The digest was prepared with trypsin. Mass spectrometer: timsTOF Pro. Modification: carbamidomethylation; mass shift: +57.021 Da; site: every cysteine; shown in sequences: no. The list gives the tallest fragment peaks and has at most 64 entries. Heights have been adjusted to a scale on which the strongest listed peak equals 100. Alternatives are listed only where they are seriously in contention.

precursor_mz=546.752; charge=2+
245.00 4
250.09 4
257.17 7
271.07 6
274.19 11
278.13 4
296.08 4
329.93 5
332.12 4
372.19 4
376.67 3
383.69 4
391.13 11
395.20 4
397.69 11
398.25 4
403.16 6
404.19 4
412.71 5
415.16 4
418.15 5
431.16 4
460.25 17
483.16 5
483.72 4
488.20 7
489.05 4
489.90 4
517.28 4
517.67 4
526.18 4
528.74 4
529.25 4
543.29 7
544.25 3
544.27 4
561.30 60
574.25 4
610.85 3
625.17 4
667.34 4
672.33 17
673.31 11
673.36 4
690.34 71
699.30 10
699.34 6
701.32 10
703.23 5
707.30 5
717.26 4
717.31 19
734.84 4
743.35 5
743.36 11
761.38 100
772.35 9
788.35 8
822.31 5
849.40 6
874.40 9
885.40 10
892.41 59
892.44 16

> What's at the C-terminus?
It is arginine (R).

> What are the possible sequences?
AEMAETGEVR (confident)

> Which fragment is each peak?
y2 at 274.19 | y4 at 460.25 | y5 at 561.30 | y6 at 690.34 | y7 at 761.38 | y8 at 892.41 | b3 at 332.12 | b4 at 403.16 | y5-H2O at 543.29 | y5-NH3 at 544.27 | y6-H2O at 672.33 | y6-NH3 at 673.31 | y7-H2O at 743.36 | y7-H2O^2 at 372.19 | y8-H2O at 874.40

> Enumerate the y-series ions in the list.
y2, y4, y5, y6, y7 and y8.